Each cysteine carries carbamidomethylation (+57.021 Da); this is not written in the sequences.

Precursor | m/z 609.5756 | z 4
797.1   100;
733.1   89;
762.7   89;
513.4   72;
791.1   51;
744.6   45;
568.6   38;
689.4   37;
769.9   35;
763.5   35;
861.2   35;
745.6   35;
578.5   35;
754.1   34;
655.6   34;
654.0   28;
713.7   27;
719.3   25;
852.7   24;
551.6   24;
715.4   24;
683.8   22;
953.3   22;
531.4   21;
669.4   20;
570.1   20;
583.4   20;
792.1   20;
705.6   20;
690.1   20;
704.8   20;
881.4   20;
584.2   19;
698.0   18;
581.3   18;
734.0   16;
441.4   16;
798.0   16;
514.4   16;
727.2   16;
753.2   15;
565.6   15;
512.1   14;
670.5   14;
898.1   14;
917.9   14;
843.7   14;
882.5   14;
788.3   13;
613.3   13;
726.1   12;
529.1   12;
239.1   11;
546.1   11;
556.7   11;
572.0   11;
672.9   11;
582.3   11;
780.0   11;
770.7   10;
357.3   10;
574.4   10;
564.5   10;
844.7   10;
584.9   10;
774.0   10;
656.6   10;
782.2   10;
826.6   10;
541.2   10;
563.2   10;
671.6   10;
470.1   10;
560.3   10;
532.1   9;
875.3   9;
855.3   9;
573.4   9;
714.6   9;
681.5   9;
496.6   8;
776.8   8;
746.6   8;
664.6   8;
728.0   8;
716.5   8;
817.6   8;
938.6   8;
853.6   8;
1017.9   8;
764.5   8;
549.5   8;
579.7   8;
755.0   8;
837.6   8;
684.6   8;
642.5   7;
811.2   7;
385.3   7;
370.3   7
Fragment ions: none made
ID: unknown
Neutral mass: 2434.273 Da

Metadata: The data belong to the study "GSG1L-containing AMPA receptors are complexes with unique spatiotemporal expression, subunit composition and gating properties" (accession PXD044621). Species sampled: Rattus norvegicus. Conditions of this sample: material: brain membranes; extract: affinity purified protein complexes, in-gel tryptic digest. Protease: trypsin. Mass spectrometer: LTQ Orbitrap Elite. Fragment m/z values are accurate only to about 0.5.